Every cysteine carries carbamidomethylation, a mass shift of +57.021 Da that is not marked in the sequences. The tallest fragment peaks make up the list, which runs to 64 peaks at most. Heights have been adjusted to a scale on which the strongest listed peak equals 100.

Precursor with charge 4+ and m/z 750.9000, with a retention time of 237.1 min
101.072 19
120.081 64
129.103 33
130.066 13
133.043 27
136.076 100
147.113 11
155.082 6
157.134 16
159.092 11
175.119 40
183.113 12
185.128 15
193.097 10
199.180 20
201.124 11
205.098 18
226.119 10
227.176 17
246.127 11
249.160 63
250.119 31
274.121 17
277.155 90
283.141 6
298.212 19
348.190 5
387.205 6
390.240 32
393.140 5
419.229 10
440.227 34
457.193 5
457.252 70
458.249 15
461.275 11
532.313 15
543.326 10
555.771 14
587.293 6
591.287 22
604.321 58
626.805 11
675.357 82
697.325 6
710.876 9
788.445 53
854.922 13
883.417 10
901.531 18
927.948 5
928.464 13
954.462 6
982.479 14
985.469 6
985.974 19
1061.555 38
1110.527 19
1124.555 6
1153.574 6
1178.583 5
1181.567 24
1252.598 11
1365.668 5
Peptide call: LYLLAAPAAERGDWVQ[Deamidated]AICLLAFPGQR (80%); alternatively LYLLAAPAAERGDWVQAICLLAFPGQR as its M+1 isotope (10%)
From protein: Docking protein 2 (DOK2, O60496); Location: 92-118; Taxon: Homo sapiens; Neutral mass: 2999.571 Da
Interpreted peaks (top candidate):
101.072: immonium Q
120.081: immonium F
133.043: immonium C(cam)
136.076: immonium Y
155.082: internal-PG
157.134: internal-LA-CO
159.092: immonium W
175.119: y1
185.128: internal-LA
199.180: internal-LL-CO
227.176: internal-LL
246.127: internal-IC-CO
249.160: a2
274.121: internal-IC
277.155: b2
283.141: internal-PGQ
298.212: internal-LLA
387.205: internal-ICL
390.240: b3
440.227: y4-NH3
457.252: y4
461.275: internal-YLLA
587.293: y5-NH3
604.321: y5
675.357: y6
788.445: y7
901.531: y8
1061.555: y9
1178.583: y21++

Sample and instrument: Sampled organism(s): Homo sapiens. Sample details: material: peripheral blood mononuclear cells; treatment: untreated control; extract: cytoplasmic proteins; method: LC-MS/MS, Q Exactive. Proteins were cut into peptides with trypsin. Precursor fragmentation: HCD.